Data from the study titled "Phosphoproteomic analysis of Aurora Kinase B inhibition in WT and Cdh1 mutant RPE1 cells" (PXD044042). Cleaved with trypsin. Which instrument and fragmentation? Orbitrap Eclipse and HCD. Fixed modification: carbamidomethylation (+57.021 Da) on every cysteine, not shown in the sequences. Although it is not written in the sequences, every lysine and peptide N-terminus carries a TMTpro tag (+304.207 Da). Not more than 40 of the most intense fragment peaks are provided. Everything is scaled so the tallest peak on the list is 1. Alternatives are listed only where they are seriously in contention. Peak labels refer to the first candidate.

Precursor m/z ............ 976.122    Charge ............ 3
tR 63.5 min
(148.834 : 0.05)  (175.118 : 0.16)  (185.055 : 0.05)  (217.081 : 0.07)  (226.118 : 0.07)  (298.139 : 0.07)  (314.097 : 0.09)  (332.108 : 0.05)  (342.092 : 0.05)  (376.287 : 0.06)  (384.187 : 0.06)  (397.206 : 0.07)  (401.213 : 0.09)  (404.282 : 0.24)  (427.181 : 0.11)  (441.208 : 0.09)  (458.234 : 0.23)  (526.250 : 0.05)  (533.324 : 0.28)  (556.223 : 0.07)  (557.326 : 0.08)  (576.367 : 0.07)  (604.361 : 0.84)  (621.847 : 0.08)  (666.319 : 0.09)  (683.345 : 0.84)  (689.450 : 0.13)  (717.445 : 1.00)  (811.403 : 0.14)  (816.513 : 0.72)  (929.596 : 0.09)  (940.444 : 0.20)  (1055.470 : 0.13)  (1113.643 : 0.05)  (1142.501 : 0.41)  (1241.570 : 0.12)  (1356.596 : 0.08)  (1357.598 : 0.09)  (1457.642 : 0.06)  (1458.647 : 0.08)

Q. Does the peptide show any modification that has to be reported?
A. Yes, the peptide bears phosphorylation on S7.

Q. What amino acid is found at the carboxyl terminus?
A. R = arginine.

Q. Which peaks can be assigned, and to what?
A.
175.118 y1
217.081 internal TD
226.118 internal QP
314.097 internal SDE-H2O
332.108 internal SDE
376.287 a1
384.187 y3-NH3
401.213 y3
404.282 b1
441.208 y4-NH3
458.234 y4
533.324 b2
576.367 a3
604.361 b3
666.319 y6-NH3
683.345 y6
689.450 a4
717.445 b4
811.403 y7
816.513 b5
929.596 b6
940.444 y8
1055.470 y9
1113.643 b8-H3PO4
1142.501 y10
1241.570 y11
1356.596 y12
1357.598 y12 isotope
1457.642 y13
1458.647 y13 isotope

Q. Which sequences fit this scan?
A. VEAIVIS[Phospho]DEETDVSDEQPQGPER (0.99)

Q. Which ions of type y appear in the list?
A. y1, y3, y4, y6, y7, y8, y9, y10, y11, y12 and y13.

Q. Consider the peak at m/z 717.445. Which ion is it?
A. The ion observed at m/z 717.445 is b4. It represents the first 4 residues (VEAI), charge 1+.

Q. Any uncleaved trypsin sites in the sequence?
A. No missed sites.